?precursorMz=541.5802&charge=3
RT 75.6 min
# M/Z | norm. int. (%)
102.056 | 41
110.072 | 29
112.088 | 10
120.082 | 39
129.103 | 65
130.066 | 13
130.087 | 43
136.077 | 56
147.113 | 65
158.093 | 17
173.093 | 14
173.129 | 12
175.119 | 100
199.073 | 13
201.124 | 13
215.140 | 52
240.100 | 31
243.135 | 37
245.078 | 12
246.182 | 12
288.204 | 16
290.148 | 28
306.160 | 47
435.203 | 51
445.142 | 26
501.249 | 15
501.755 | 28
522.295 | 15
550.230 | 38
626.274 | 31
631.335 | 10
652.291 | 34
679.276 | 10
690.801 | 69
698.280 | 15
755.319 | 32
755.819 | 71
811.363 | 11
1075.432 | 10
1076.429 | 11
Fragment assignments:
175.119  y1
306.160  y2
435.203  y3
550.230  y4
679.276  y5
626.274  y10^2
690.801  y11^2
755.319  y12^2
243.135  b2
158.093  y1-NH3
215.140  a2
102.056  imm. E
112.088  imm. R-NH3
Proposed peptides: {"IEEVRDAMEN(+0.98)EMR": 0.99}
Calculated monoisotopic mass: 1621.7076 Da; Precursor error: +6.9 ppm; Share of listed intensity explained: 43%; Cleavages seen: 8 of 12; Protein: MICOS complex subunit MIC60 (IMMT, Q16891); Residues: 468-480; Neutral mass: 1621.719 Da; Order taken from the database: V4-M8

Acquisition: This one is from Homo sapiens. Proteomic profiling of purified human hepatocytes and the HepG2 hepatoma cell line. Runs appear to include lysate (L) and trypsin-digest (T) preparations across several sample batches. Digestion was done with trypsin. Fragmentation was carried out by HCD.